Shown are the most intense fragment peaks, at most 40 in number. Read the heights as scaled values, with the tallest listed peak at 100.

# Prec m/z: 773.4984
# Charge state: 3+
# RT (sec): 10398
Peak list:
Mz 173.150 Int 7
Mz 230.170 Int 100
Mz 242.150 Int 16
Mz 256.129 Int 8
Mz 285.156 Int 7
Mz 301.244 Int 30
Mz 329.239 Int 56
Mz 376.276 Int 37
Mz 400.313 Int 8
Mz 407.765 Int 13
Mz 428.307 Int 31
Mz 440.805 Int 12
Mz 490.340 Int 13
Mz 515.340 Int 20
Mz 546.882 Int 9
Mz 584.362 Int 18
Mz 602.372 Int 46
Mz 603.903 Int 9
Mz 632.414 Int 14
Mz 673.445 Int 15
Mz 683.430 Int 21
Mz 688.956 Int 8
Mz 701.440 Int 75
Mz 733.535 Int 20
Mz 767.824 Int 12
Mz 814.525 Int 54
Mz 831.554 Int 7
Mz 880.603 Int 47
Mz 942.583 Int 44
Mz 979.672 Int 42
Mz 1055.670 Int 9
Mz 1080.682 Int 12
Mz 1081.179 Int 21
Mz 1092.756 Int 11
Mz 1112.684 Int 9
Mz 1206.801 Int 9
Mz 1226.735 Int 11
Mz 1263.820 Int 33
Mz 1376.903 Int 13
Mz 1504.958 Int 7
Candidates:
* [+229.1629]-VVSSVLQLGNIVFK[+229.1629]K[+229.1629]: almost certain, 99%
Chemical formula: C100[13C]12H191N22[15N]3O26 | Theoretical neutral mass: 2317.4706 Da | Precursor error: +1.2 ppm | Bond coverage: 14 of 14 | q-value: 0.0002 | Source protein: Myosin-11 (MYH11, P35749) | Position in protein: 349-363 | Taxon: Homo sapiens | Order not shown by the fragments: none
What each peak is: y1+ 376.276, y2+ 733.535, y3+ 880.603, y3++ 440.805, y4+ 979.672, y4++ 490.340, y5+ 1092.756, y5++ 546.882, y6+ 1206.801, y6++ 603.903, y7+ 1263.820, y7++ 632.414, y8+ 1376.903, y8++ 688.956, y9+ 1504.958, b1+ 329.239, b2+ 428.307, b3+ 515.340, b4+ 602.372, b5+ 701.440, b6+ 814.525, b7+ 942.583, b8+ 1055.670, b9+ 1112.684, b10+ 1226.735, b4-H2O+ 584.362, b5-H2O+ 683.430, a1+ 301.244, a2+ 400.313, a5+ 673.445, parent-NH3+++ 767.824, internal LQ 242.150, internal LGN 285.156, cleaved tag 230.170

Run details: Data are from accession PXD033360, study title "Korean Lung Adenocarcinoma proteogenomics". Taxon: Homo sapiens. The sample: material: lung tissue; clinical group: never-smoker lung adenocarcinoma without EGFR or ALK alteration; extract: tryptic peptides, high-pH reversed-phase fraction, global proteome; fraction: 19. The enzyme used for digestion was trypsin. Mass spectrometer Q Exactive, fragmentation HCD.